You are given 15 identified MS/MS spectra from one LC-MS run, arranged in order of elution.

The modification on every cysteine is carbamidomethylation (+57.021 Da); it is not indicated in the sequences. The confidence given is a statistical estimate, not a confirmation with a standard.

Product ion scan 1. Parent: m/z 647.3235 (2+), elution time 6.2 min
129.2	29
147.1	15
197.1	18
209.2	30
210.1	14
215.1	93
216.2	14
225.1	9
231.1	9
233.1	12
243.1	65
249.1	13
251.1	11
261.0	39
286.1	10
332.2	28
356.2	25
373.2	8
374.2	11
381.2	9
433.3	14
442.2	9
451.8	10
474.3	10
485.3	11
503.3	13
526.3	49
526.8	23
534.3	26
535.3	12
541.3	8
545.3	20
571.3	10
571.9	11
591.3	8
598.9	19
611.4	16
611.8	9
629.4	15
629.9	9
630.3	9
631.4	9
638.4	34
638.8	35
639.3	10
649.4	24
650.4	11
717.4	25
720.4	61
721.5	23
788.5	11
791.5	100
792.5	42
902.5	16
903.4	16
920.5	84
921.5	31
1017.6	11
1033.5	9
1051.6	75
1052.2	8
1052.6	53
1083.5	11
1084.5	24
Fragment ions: {"147.1": "y1", "332.2": "y3", "433.3": "y4", "534.3": "y5", "649.4": "y6", "720.4": "y7", "791.5": "y8", "920.5": "y9", "1051.6": "y10", "526.3": "y10²⁺", "243.1": "b2", "374.2": "b3", "503.3": "b4", "129.2": "y1-H2O", "902.5": "y9-H2O", "1033.5": "y10-H2O", "225.1": "b2-H2O", "356.2": "b3-H2O", "485.3": "b4-H2O", "215.1": "a2", "638.8": "precursor-H2O²⁺", "535.3": "y5 isotope", "650.4": "y6 isotope", "721.5": "y7 isotope", "792.5": "y8 isotope", "921.5": "y9 isotope"}
Possible peptides: {"EIMEAADTTGKK": "very high, 99%"}
Formula: C53H92N14O21S
Intensity explained: 61%
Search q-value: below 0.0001
Measured neutral mass: 1292.632 Da

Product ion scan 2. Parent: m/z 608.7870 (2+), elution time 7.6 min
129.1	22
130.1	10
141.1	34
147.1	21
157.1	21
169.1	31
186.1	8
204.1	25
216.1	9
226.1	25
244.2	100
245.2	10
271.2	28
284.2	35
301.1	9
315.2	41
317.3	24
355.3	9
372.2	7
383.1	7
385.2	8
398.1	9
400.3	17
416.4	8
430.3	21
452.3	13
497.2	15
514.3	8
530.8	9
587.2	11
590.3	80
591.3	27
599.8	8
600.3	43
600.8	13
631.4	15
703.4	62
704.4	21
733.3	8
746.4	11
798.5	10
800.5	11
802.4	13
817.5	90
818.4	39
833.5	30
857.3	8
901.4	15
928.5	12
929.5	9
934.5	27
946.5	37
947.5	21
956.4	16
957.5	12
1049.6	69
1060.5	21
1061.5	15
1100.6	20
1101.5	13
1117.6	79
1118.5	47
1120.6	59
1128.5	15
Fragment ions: {"147.1": "y1", "244.2": "y2", "315.2": "y3", "430.3": "y4", "590.3": "y5", "703.4": "y6", "817.5": "y7", "946.5": "y8", "1060.5": "y9", "530.8": "y9²⁺", "1117.6": "y10", "157.1": "b2", "271.2": "b3", "400.3": "b4", "514.3": "b5", "226.1": "y2-H2O", "928.5": "y8-H2O", "383.1": "b4-NH3", "497.2": "b5-NH3", "956.4": "b9-NH3", "372.2": "a4", "129.1": "a2 or y1-H2O", "599.8": "precursor-H2O²⁺", "591.3": "y5 isotope", "704.4": "y6 isotope", "818.4": "y7 isotope", "947.5": "y8 isotope", "957.5": "b9-NH3 isotope", "1061.5": "y9 isotope", "1118.5": "y10 isotope"}
Possible peptides: {"VGNENLCDAPK": "very high, 99%"}
Formula: C49H81N15O19S
Intensity explained: 59%
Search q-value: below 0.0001
Measured neutral mass: 1215.559 Da

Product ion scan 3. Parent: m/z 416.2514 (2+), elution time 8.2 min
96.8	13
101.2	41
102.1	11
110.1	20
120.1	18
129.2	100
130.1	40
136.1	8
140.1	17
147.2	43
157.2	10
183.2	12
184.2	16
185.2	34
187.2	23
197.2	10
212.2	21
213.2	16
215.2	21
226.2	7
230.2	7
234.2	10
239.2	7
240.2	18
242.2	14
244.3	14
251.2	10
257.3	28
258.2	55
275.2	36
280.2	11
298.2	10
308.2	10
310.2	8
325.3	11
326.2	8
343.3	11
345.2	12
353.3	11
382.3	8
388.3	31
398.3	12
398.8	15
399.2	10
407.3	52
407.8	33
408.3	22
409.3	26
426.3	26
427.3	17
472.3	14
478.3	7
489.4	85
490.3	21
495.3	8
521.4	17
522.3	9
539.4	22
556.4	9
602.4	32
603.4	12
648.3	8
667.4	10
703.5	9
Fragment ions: {"147.2": "y1", "275.2": "y2", "388.3": "y3", "489.4": "y4", "602.4": "y5", "703.5": "y6", "230.2": "b2", "343.3": "b3", "129.2": "y1-H2O", "257.3": "y2-H2O", "258.2": "y2-NH3", "472.3": "y4-NH3", "212.2": "b2-H2O", "325.3": "b3-H2O", "426.3": "b4-H2O", "539.4": "b5-H2O", "101.2": "a1", "407.3": "precursor-H2O²⁺", "490.3": "y4 isotope", "603.4": "y5 isotope"}
Possible peptides: {"QTITLQK": "very high, 99%"}
Formula: C36H66N10O12
Intensity explained: 51%
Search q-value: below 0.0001
Measured neutral mass: 830.488 Da

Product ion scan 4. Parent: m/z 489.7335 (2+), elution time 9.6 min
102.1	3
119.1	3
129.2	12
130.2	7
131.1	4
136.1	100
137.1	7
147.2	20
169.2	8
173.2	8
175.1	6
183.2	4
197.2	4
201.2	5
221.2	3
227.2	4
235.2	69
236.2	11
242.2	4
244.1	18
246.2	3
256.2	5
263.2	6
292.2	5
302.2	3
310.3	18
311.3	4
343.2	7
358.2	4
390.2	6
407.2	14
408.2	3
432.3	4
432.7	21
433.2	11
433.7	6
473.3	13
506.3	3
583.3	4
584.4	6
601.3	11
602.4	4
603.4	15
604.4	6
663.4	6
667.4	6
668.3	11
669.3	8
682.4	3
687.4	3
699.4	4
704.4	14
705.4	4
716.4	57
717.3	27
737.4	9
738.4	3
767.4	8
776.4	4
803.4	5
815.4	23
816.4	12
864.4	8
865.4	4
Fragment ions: {"147.2": "y1", "310.3": "y2", "473.3": "y3", "601.3": "y4", "716.4": "y5", "815.4": "y6", "263.2": "b2", "506.3": "b4", "129.2": "y1-H2O", "292.2": "y2-H2O", "583.3": "y4-H2O", "584.4": "y4-NH3", "699.4": "y5-NH3", "235.2": "a2", "602.4": "y4 isotope", "717.3": "y5 isotope", "816.4": "y6 isotope"}
Possible peptides: {"YVDQYYK": "very high, 99%"}
Formula: C47H63N9O14
Intensity explained: 42%
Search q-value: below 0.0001
Measured neutral mass: 977.452 Da

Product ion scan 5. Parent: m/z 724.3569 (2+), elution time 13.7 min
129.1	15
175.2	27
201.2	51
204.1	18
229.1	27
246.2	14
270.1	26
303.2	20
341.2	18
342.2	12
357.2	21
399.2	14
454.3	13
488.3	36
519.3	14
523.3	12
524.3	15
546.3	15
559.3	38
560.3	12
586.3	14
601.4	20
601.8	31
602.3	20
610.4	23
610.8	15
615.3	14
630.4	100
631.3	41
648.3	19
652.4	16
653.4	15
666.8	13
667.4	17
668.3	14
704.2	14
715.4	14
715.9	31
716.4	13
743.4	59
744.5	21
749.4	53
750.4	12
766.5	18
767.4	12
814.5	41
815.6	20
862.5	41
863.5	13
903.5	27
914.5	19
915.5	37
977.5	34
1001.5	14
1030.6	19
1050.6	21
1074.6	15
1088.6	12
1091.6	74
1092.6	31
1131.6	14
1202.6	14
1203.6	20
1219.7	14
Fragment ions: {"175.2": "y1", "303.2": "y2", "519.3": "y4", "648.3": "y5", "749.4": "y6", "862.5": "y7", "977.5": "y8", "1091.6": "y9", "546.3": "y9²⁺", "1219.7": "y10", "610.4": "y10²⁺", "666.8": "y11²⁺", "229.1": "b2", "357.2": "b3", "586.3": "b5", "1074.6": "y9-NH3", "1202.6": "y10-NH3", "454.3": "b4-NH3", "201.2": "a2", "715.4": "precursor-H2O²⁺", "750.4": "y6 isotope", "863.5": "y7 isotope", "1092.6": "y9 isotope"}
Possible peptides: {"DLQNDLTESEKR": "very high, 99%"}
Formula: C58H98N18O25
Intensity explained: 38%
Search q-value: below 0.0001
Measured neutral mass: 1446.699 Da

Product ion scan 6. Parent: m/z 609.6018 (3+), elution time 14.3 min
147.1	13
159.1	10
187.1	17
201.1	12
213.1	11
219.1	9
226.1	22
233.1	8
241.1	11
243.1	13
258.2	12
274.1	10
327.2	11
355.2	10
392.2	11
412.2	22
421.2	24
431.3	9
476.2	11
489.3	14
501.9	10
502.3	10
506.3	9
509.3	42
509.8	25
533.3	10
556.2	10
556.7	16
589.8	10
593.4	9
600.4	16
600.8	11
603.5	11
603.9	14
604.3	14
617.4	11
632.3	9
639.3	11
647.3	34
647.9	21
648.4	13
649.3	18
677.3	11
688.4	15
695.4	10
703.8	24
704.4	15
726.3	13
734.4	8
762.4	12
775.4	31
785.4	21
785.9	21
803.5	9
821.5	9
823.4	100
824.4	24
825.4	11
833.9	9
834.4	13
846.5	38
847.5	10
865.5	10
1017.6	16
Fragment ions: {"147.1": "y1", "639.3": "y5", "726.3": "y6", "823.4": "y7", "412.2": "y7²⁺", "476.2": "y8²⁺", "533.3": "y9²⁺", "589.8": "y10²⁺", "647.3": "y11²⁺", "785.4": "y13²⁺", "833.9": "y14²⁺", "258.2": "b2", "421.2": "b3", "649.3": "b5", "762.4": "b6", "603.9": "precursor-H2O³⁺", "824.4": "y7 isotope"}
Possible peptides: {"CPYLDINKPSCGCDK": "very high, 99%"}
Formula: C75H119N21O26S3
Intensity explained: 35%
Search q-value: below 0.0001
Measured neutral mass: 1825.784 Da

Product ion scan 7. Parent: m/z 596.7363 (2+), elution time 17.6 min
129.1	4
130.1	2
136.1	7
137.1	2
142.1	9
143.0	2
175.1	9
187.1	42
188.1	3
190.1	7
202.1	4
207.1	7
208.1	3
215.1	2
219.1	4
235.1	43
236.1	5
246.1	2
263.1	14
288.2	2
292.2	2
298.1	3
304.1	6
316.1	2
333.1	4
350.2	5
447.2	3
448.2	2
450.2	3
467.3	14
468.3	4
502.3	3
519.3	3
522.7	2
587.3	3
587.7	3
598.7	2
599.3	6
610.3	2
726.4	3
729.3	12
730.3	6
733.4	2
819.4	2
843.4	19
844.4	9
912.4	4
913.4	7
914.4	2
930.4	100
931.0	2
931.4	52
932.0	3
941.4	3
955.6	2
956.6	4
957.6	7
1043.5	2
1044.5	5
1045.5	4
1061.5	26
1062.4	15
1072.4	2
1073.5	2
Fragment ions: {"175.1": "y1", "304.1": "y2", "467.3": "y3", "729.3": "y5", "843.4": "y6", "930.4": "y7", "1061.5": "y8", "263.1": "b2", "350.2": "b3", "726.4": "b6", "450.2": "y3-NH3", "912.4": "y7-H2O", "913.4": "y7-NH3", "1044.5": "y8-NH3", "447.2": "b4-NH3", "235.1": "a2", "587.7": "precursor-H2O²⁺", "136.1": "Y immonium", "468.3": "y3 isotope", "730.3": "y5 isotope", "844.4": "y6 isotope", "914.4": "y7-NH3 isotope", "1045.5": "y8-NH3 isotope", "1062.4": "y8 isotope"}
Possible peptides: {"MMSNMMYER": "very high, 99%"}
Formula: C47H77N13O15S4
Intensity explained: 60%
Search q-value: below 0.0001
Measured neutral mass: 1191.458 Da

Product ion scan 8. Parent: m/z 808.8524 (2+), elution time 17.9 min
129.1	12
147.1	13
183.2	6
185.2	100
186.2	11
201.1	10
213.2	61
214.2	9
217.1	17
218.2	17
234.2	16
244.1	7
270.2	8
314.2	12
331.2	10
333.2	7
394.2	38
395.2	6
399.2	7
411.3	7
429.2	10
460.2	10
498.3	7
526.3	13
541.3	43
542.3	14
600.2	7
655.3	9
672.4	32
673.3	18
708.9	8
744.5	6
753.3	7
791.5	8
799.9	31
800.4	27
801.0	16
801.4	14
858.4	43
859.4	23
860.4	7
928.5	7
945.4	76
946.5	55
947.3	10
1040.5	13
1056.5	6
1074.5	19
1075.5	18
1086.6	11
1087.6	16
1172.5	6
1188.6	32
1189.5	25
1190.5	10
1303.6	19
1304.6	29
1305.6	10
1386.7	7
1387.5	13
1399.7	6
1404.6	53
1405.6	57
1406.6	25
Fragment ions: {"147.1": "y1", "234.2": "y2", "394.2": "y3", "541.3": "y4", "801.4": "y6", "858.4": "y7", "945.4": "y8", "1074.5": "y9", "1188.6": "y10", "1303.6": "y11", "1404.6": "y12", "213.2": "b2", "314.2": "b3", "429.2": "b4", "129.1": "y1-H2O", "217.1": "y2-NH3", "1056.5": "y9-H2O", "1386.7": "y12-H2O", "1387.5": "y12-NH3", "411.3": "b4-H2O", "526.3": "b5-NH3", "185.2": "a2", "655.3": "b6-NH3 or y5-NH3", "672.4": "y5 or b6", "799.9": "precursor-H2O²⁺", "395.2": "y3 isotope", "542.3": "y4 isotope", "859.4": "y7 isotope", "946.5": "y8 isotope", "1189.5": "y10 isotope", "1405.6": "y12 isotope"}
Possible peptides: {"LVTDNESGEMFCSK": "very high, 99%"}
Formula: C66H105N17O26S2
Intensity explained: 70%
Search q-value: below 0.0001
Measured neutral mass: 1615.690 Da

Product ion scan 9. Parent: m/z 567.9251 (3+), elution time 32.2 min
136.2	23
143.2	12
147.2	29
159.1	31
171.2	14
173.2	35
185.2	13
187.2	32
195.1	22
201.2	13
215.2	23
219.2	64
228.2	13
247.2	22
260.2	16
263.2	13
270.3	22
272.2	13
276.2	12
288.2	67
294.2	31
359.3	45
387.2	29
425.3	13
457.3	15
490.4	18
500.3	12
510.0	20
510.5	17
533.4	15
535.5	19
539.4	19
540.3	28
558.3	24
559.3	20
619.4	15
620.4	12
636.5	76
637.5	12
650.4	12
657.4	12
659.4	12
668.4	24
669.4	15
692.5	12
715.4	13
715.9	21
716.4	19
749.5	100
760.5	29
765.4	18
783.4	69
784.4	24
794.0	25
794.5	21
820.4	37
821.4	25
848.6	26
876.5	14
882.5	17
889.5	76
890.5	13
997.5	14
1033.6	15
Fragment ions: {"147.2": "y1", "425.3": "y3", "539.4": "y4", "270.3": "y4²⁺", "668.4": "y5", "783.4": "y6", "882.5": "y7", "997.5": "y8", "195.1": "b2", "294.2": "b3", "457.3": "b4", "558.3": "b5", "820.4": "b7", "260.2": "y2-H2O", "765.4": "y6-H2O", "276.2": "b3-H2O", "540.3": "b5-H2O", "136.2": "Y immonium", "784.4": "y6 isotope", "821.4": "b7 isotope"}
Possible peptides: {"GHVYTFDVDENFMK": "very high, 99%"}
Formula: C77H108N18O24S
Intensity explained: 30%
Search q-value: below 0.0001
Measured neutral mass: 1700.753 Da

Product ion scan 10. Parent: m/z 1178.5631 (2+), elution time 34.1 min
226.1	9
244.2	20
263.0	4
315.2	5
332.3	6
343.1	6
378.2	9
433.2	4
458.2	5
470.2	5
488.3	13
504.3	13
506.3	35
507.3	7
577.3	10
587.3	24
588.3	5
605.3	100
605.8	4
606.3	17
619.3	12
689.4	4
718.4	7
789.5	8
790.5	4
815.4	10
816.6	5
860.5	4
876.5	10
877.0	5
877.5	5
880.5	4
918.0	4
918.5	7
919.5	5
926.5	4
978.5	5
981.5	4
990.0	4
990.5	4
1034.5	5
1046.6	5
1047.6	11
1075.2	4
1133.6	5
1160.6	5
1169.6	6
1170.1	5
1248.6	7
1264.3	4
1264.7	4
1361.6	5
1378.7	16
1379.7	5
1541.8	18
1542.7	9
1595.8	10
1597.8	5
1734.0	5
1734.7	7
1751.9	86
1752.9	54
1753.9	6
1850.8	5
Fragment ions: {"332.3": "y3", "433.2": "y4", "504.3": "y5", "619.3": "y6", "718.4": "y7", "789.5": "y8", "918.5": "y9", "1046.6": "y10", "1264.7": "y12", "1378.7": "y13", "1541.8": "y14", "1751.9": "y16", "876.5": "y16²⁺", "1850.8": "y17", "990.0": "y18²⁺", "1047.6": "y19²⁺", "263.0": "b2", "378.2": "b3", "506.3": "b4", "605.3": "b5", "815.4": "b7", "978.5": "b8", "315.2": "y3-NH3", "1160.6": "y11-NH3", "1361.6": "y13-NH3", "1734.0": "y16-H2O", "488.3": "b4-H2O", "587.3": "b5-H2O", "577.3": "a5", "1169.6": "precursor-H2O²⁺", "507.3": "b4 isotope", "790.5": "y8 isotope", "816.6": "b7 isotope", "919.5": "y9 isotope", "1379.7": "y13 isotope", "1542.7": "y14 isotope", "1752.9": "y16 isotope"}
Possible peptides: {"FDDKVPIYNSMQEAVDATNAK": "very high, 99%"}
Formula: C102H158N26O36S
Intensity explained: 76%
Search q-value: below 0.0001
Measured neutral mass: 2355.112 Da

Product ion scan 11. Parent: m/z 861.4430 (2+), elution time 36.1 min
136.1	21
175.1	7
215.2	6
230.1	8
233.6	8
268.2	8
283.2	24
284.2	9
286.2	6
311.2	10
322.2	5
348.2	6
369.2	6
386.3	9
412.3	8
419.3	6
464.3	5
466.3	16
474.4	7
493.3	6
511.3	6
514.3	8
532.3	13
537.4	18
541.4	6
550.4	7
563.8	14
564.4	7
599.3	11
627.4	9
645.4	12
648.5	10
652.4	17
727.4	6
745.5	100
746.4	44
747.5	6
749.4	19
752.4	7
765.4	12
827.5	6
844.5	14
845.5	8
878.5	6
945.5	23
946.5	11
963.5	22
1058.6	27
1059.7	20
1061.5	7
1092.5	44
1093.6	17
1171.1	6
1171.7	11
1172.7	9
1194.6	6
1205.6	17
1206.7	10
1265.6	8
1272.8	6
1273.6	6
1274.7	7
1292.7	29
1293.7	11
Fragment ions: {"175.1": "y1", "474.4": "y4", "749.4": "y6", "963.5": "y8", "1092.5": "y9", "1205.6": "y10", "1292.7": "y11", "369.2": "y3-H2O", "844.5": "y7-H2O", "1274.7": "y11-H2O", "752.4": "y13-H2O²⁺", "412.3": "b4-H2O", "945.5": "y8-H2O or a9", "1093.6": "y9 isotope", "1206.7": "y10 isotope", "1293.7": "y11 isotope"}
Possible peptides: {"ISTQSIETICDSVLR": "very high, 99%"}
Formula: C71H124N20O27S
Intensity explained: 29%
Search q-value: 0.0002
Measured neutral mass: 1720.871 Da

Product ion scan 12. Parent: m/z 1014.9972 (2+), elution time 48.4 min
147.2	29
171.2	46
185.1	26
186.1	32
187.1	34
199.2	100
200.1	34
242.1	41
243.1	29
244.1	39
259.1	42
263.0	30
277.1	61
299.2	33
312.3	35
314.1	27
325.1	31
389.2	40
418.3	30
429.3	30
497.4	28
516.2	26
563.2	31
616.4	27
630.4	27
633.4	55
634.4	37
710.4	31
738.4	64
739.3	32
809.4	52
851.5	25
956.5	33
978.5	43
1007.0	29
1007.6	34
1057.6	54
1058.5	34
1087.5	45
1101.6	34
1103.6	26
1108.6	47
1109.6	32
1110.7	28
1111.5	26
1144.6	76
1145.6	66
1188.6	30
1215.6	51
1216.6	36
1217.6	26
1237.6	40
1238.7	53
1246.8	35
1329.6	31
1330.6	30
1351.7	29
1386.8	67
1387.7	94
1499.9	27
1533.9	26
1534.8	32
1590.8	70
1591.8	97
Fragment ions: {"147.2": "y1", "389.2": "y3", "633.4": "y5", "1237.6": "y10", "263.0": "b2", "616.4": "y5-NH3"}
Possible peptides: {"MMISESIFLENTPFNQK": "high, 90%"}
Formula: C90H141N21O28S2
Intensity explained: 9%
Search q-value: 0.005
Measured neutral mass: 2027.980 Da

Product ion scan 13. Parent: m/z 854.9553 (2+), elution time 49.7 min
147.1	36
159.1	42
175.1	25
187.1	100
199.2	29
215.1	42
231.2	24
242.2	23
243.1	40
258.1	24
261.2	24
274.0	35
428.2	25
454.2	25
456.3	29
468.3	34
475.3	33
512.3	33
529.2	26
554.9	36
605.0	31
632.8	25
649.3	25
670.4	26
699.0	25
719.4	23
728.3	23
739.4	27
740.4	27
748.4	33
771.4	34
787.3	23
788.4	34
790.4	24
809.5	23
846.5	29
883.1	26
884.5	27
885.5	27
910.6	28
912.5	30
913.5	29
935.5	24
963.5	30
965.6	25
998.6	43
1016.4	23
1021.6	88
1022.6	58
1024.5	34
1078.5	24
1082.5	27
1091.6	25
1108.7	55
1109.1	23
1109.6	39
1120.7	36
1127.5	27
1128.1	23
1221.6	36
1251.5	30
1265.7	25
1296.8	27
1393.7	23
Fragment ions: {"147.1": "y1", "787.3": "y7", "1021.6": "y9", "1120.7": "y10", "1221.6": "y11", "1393.7": "y13", "748.4": "y14²⁺", "215.1": "b2", "242.2": "y2-H2O", "670.4": "b7-H2O", "187.1": "a2", "1022.6": "y9 isotope"}
Possible peptides: {"TLTDGTVSFDEGLLIK": "high, 90%"}
Formula: C76H125N17O27
Intensity explained: 26%
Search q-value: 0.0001
Measured neutral mass: 1707.896 Da

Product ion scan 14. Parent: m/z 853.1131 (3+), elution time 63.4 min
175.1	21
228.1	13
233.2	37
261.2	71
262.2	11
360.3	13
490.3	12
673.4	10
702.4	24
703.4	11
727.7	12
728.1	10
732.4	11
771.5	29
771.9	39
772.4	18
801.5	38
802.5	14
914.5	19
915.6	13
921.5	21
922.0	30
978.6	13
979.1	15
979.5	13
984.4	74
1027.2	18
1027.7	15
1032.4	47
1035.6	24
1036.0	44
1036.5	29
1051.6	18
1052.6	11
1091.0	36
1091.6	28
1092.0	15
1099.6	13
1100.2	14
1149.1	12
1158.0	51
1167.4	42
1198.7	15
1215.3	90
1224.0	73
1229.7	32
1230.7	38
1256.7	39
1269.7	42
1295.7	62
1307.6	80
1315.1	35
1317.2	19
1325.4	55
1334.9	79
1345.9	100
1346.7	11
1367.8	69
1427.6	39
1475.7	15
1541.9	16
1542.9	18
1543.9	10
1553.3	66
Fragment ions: {"175.1": "y1", "702.4": "y6", "801.5": "y7", "914.5": "y8", "1051.6": "y9", "1198.7": "y10", "1345.9": "y11", "673.4": "y11²⁺", "1541.9": "y13", "771.5": "y13²⁺", "921.5": "y16²⁺", "978.6": "y17²⁺", "1035.6": "y18²⁺", "1099.6": "y19²⁺", "1149.1": "y20²⁺", "261.2": "b2", "360.3": "b3", "233.2": "a2", "703.4": "y6 isotope", "802.5": "y7 isotope", "915.6": "y8 isotope", "1052.6": "y9 isotope", "1346.7": "y11 isotope", "1542.9": "y13 isotope"}
Possible peptides: {"LFVQNNGNEPVFFHIVGEILDR": "very high, 99%"}
Formula: C118H177N31O33
Intensity explained: 28%
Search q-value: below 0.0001
Measured neutral mass: 2556.317 Da

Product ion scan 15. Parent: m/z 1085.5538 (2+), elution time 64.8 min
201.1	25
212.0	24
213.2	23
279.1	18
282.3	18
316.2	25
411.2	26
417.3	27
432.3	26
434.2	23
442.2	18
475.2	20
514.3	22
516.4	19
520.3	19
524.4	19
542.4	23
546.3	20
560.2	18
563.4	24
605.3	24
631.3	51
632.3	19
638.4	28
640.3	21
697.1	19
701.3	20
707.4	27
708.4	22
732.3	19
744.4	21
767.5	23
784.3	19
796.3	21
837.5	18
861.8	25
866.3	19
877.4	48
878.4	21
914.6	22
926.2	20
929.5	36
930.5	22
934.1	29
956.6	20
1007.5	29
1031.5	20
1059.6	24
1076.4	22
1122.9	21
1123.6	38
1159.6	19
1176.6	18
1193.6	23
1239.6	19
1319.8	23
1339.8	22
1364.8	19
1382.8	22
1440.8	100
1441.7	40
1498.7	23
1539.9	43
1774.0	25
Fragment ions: {"434.2": "y4", "563.4": "y5", "707.4": "y7", "877.4": "y9", "1123.6": "y11", "1339.8": "y13", "1440.8": "y14", "1539.9": "y15", "631.3": "b6", "1364.8": "b13", "417.3": "y4-NH3", "546.3": "y5-NH3", "914.6": "b9-H2O", "1176.6": "b11-H2O", "1076.4": "precursor-H2O²⁺", "632.3": "b6 isotope", "878.4": "y9 isotope", "1441.7": "y14 isotope"}
Possible peptides: {"VAVETMVTTDFVAVSGEVTSK": "high, 90%"}
Formula: C94H156N22O34S
Intensity explained: 36%
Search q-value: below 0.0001
Measured neutral mass: 2169.093 Da

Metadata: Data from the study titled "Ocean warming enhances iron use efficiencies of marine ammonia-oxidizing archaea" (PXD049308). The sample was obtained from Nitrosopumilus maritimus SCM1. The sample: strain: SCM1; material: whole cells; medium: trace metal clean medium with 1 mM ammonia. The proteins were cleaved with trypsin. Run on Orbitrap Fusion. Fragments were measured at unit resolution, so match them within 0.5 m/z.